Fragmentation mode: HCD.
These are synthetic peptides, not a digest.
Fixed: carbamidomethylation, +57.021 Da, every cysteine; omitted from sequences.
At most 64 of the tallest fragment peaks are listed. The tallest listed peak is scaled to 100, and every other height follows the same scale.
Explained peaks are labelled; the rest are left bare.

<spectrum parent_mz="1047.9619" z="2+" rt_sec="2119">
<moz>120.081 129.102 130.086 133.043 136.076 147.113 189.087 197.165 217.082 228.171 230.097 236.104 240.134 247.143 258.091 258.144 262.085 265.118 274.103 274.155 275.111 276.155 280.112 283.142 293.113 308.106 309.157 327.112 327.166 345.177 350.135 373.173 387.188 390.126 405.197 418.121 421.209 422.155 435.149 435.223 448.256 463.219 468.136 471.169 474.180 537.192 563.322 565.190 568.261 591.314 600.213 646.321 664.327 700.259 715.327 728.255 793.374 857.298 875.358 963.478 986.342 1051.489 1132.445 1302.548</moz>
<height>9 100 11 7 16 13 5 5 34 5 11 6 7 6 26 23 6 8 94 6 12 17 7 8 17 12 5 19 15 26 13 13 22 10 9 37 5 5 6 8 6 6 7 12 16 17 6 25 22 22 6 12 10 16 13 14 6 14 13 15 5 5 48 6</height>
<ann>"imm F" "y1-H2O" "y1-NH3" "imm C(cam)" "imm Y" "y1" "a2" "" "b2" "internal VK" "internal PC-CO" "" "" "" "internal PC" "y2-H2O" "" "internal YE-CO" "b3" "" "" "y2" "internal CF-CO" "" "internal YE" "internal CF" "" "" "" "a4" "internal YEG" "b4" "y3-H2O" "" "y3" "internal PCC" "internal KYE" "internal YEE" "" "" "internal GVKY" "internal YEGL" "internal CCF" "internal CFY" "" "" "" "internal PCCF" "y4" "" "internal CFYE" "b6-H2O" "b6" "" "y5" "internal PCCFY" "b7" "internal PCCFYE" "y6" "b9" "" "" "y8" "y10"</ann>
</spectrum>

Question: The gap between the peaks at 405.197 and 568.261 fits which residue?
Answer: Observed difference: 163.064. Matching residue: tyrosine (Y). Residue mass: 163.063.

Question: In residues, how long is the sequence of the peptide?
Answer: 17 residues long.

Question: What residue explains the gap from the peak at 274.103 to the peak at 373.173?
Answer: Observed difference: 99.070. Matching residue: valine (V). Residue mass: 99.068.

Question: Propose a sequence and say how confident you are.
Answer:
* TDGVKYEGLPCCFYEEK (near certain, 99%)

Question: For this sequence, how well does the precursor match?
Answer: From the calculated m/z, 1047.9610, an error of +0.9 ppm follows.

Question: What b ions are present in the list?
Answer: b2, b3, b4, b6, b7 and b9.